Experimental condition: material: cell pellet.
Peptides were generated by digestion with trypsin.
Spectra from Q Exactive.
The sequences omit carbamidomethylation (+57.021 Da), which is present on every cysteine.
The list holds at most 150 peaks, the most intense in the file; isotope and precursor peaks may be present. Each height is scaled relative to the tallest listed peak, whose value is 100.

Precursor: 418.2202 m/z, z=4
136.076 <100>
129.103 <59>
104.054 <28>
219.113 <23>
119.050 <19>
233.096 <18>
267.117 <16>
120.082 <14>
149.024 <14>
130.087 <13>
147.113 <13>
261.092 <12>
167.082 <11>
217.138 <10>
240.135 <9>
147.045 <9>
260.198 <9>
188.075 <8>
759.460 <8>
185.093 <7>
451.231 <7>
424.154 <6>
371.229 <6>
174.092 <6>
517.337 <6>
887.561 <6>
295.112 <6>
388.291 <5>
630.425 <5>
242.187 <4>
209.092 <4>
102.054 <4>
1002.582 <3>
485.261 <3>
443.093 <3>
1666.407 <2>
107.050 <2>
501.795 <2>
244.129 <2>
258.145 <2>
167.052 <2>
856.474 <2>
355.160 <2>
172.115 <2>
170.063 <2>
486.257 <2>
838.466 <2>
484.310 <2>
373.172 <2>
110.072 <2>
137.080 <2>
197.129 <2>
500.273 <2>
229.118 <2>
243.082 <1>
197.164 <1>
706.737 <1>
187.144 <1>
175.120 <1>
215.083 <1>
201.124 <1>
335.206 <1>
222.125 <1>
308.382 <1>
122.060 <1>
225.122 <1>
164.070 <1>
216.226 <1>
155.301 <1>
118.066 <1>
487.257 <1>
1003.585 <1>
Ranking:
  YMEMIDKEIEKLK, probability 99%
Chemical formula: C74H124N16O23S2; Monoisotopic mass: 1668.8467 Da; Precursor error: +3.0 ppm; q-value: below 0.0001; Protein: Cytoplasmic filament protein A (cfpA, Q9RR47); Precursor neutral mass: 1668.852 Da; Order taken from the database: Y1-M2, M4-I5
Ion assignments: 147.113 (y1); 260.198 (y2); 388.291 (y3); 517.337 (y4); 630.425 (y5); 759.460 (y6); 887.561 (y7); 1002.582 (y8); 501.795 (y8 2+); 295.112 (b2); 424.154 (b3); 129.103 (y1-H2O); 130.087 (y1-NH3); 242.187 (y2-H2O); 371.229 (y6-H2O 2+); 267.117 (a2); 201.124 (int. ID-CO); 229.118 (int. ID); 233.096 (int. ME-CO); 240.135 (int. KE-H2O); 243.082 (int. ME-H2O); 244.129 (int. DK); 258.145 (int. KE); 261.092 (int. ME); 355.160 (int. DKE-H2O); 373.172 (int. DKE); 486.257 (int. IDKE); 500.273 (int. KEIE); 104.054 (imm. M); 136.076 (imm. Y); 137.080 (imm. Y isotope); 487.257 (int. IDKE isotope); 1003.585 (y8 isotope)